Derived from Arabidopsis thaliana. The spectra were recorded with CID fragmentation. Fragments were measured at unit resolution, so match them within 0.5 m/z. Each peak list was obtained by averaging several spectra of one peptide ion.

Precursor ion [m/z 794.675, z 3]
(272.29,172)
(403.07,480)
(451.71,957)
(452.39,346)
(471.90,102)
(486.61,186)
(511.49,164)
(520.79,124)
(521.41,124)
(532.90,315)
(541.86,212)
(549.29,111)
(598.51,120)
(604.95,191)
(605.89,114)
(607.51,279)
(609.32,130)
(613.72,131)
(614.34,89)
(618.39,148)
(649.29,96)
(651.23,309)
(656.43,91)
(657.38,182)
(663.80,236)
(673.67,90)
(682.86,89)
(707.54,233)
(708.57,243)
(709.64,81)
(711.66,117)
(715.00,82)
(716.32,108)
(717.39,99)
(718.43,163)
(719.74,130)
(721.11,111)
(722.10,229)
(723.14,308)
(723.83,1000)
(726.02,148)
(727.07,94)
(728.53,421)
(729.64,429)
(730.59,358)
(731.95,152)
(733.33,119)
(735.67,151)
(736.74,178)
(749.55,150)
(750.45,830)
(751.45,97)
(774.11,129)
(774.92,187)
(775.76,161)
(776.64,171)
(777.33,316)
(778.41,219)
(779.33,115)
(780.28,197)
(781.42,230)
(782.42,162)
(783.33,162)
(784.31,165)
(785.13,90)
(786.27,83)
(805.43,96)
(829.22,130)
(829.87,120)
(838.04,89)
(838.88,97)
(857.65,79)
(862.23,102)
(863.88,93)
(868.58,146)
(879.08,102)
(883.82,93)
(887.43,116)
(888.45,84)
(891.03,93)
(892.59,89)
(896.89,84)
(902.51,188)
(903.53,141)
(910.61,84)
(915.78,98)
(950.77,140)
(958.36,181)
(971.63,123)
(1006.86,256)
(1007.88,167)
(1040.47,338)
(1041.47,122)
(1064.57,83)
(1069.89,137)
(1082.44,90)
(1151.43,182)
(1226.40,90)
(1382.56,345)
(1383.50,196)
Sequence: (+28.03)-LSSS(+79.97)PQC(+57.02)TLSGSS(+79.97)PPVGS(+79.97)LPK(+28.03) [very low, 25%]; else (+28.03)-LSSSPQC(+57.02)T(+79.97)LSGSS(+79.97)PPVGS(+79.97)LPK(+28.03) [very low, 25%]; else (+28.03)-LSS(+79.97)SPQC(+57.02)TLSGSS(+79.97)PPVGS(+79.97)LPK(+28.03) [very low, 5%]; else (+28.03)-LSSS(+79.97)PQC(+57.02)TLSGS(+79.97)SPPVGS(+79.97)LPK(+28.03) [very low, 5%]; else other [low, 40%]
What each peak is (first sequence): 272.29 y2, 403.07 y8-H3PO4^2 or y7^2, 451.71 y8^2, 607.51 y11^2, 609.32 y5, 613.72 b11^2, 651.23 y12^2, 657.38 b12^2, 707.54 y13^2 or y7-H3PO4, 805.43 y7, 838.04 y15^2 or b15^2, 887.43 b16^2, 902.51 y8, 915.78 b17^2, 950.77 y17^2 or b18-H3PO4^2, 1082.44 b9, 1226.40 b11, 1382.56 b13-H3PO4, 1383.50 b13-H3PO4 isotope